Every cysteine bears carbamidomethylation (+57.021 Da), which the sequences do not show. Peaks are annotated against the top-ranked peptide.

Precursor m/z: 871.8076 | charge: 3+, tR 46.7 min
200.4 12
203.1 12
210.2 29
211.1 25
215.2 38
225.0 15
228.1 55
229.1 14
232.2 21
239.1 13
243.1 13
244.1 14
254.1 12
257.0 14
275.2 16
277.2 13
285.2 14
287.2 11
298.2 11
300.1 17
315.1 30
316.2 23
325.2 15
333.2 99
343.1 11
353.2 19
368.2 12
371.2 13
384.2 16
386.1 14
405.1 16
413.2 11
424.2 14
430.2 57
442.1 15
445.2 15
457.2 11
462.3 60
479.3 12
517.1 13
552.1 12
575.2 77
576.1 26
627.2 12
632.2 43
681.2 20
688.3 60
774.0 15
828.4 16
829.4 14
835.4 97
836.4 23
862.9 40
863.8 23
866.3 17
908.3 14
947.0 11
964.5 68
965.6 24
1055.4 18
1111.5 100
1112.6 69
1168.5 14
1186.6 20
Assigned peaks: b20-H2O^2 at 1111.5, a2 at 215.2, y10 at 1186.6, b4-H2O at 353.2, b3 at 300.1, y2 at 275.2, b2-H2O at 225.0, y4 at 445.2, b2 at 243.1, b4 at 371.2, y16^2 at 947.0
Proposed sequence: ELGALTHFAKPFDIDEIRDAVKK
Probability correct: 0.90
Share of listed intensity explained: 16%
Protein: Sporulation initiation phosphotransferase F (spo0F, P06628)
Protein positions: 95-117
Precursor neutral mass: 2612.401 Da

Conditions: Derived from Bacillus subtilis subsp. subtilis NCIB 3610 = ATCC 6051 = DSM 10. Sample details: strain: NCIB 3610; material: pellicle biofilm cells; time: 28 h. The peptides come from proteins digested with trypsin. The data were collected using HCD fragmentation. Fragments were measured at unit resolution, so match them within 0.5 m/z.